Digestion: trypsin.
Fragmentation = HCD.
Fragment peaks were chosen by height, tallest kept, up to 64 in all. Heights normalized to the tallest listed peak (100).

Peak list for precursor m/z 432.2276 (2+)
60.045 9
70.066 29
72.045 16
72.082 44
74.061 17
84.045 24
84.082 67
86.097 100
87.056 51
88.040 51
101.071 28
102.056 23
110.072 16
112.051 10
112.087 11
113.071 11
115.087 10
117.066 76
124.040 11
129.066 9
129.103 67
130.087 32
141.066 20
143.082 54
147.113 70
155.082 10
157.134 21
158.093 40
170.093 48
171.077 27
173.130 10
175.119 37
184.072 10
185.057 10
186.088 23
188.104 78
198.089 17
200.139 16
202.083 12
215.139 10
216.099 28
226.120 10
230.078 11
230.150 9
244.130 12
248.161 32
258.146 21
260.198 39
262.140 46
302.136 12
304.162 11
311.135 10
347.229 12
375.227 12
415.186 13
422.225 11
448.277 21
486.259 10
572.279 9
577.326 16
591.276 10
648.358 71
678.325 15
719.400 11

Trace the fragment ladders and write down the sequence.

Precursor neutral mass is 862.441 Da (m/z 432.2276, charge state 2+).

The y series is read from the C-terminus and starts from water plus a proton (19.018):
y1 147.113: +128.095 = K
y2 248.161: +101.048 = T
y3 347.229: +99.068 = V
y4 448.277: +101.048 = T
y5 577.326: +129.049 = E
y6 648.358: +71.032 = A
y7 719.400: +71.042 = A
Gap between the last y ion and the whole peptide (MH+): 144.05 = S with the terminal +57.02

Assigned peptide [+57.0215]-SAAETVTK, theoretical mass 862.440 Da.

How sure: 85%
Labelled peaks: 188.10 (a2), 117.07 (a1), 648.36 (y6), 147.11 (y1), 84.08 (immonium K-NH3), 129.10 (y1-H2O), 72.08 (immonium V), 248.16 (y2), 130.09 (y1-NH3), 216.10 (b2), 84.05 (immonium E-H2O), 102.06 (immonium E), 448.28 (y4), 74.06 (immonium T), 198.09 (b2-H2O), 577.33 (y5), 302.14 (internal-AET), 347.23 (y3), 719.40 (y7), 60.05 (immonium S), 230.15 (y2-H2O)